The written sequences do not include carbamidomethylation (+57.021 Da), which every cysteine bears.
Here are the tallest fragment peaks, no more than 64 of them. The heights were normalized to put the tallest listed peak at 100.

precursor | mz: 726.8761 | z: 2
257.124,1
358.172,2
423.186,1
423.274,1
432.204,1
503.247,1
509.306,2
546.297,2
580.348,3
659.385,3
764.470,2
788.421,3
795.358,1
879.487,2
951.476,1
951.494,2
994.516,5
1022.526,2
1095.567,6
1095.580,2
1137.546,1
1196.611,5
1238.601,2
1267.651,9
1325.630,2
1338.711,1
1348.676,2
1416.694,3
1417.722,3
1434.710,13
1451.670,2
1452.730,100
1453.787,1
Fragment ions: 509.306 y4, 580.348 y5 +A, 764.470 y7 +AI, 879.487 y8 +D, 994.516 y9 +N[Deamidated], 1095.567 y10 +T, 1196.611 y11 +T, 1267.651 y12 +A, 1338.711 y13 +A, 257.124 b3 +NAA, 358.172 b4 +T, 1452.730 precursor
Sequence: NAATTN[Deamidated]DAIASFKK
Match probability: 99%
Modified residues: deamidation on N6 | Molecular formula: C62H101N17O23 | Calculated monoisotopic mass: 1451.7256 Da | Cleavages seen: 9 of 13 | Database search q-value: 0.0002 | Measured neutral mass: 1451.738 Da

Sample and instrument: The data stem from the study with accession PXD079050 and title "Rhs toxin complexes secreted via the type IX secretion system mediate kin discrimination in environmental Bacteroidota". The sample comes from Chryseobacterium nematophagum. The sample: material: culture supernatant (secreted proteins); time: overnight culture; extract: TCA precipitation. Protein cleavage by trypsin. Source instrument: timsTOF HT.